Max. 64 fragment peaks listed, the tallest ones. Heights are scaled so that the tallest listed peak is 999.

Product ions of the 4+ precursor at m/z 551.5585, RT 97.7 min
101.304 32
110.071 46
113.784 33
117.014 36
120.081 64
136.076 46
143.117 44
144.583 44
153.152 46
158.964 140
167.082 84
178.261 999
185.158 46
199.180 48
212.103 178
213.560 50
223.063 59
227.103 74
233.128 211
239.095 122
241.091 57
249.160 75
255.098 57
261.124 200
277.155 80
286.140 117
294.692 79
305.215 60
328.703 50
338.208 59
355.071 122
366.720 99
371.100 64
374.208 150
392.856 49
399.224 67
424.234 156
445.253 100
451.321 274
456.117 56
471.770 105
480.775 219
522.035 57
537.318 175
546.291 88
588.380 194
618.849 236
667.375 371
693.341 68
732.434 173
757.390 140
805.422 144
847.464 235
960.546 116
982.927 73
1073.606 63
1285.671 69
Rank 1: LGLDFPNLPYLIDGSHK(tmtpro)
Match probability: 99%
Theoretical neutral mass: 2202.2009 Da | Neutral mass: 2202.205 Da | Stretches of unproven order: L1-D4, P6-N7
Assigned peaks:
  451.321 y1
  588.380 y2
  294.692 y2 2+
  338.208 y3 2+
  732.434 y4
  366.720 y4 2+
  847.464 y5
  424.234 y5 2+
  960.546 y6
  480.775 y6 2+
  537.318 y7 2+
  618.849 y8 2+
  667.375 y9 2+
  445.253 y9 3+
  399.224 b4
  546.291 b5
  757.390 b7
  471.770 y6-H2O 2+
  143.117 a2
  212.103 PN internal
  233.128 PY-CO internal
  249.160 YL-CO internal
  261.124 PY internal
  277.155 YL internal
  286.140 GLD internal
  374.208 LPY internal
  110.071 immonium H
  120.081 immonium F
  136.076 immonium Y
  305.215 tag ion

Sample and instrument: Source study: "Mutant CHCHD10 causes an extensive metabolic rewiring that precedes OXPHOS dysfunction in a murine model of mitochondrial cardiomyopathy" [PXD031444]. Sample from Mus musculus. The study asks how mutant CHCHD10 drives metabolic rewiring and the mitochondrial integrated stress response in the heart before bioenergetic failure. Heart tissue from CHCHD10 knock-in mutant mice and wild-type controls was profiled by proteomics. The sample: material: heart. Enzyme: trypsin. Spectra were acquired by HCD fragmentation; the instrument was Orbitrap Fusion Lumos.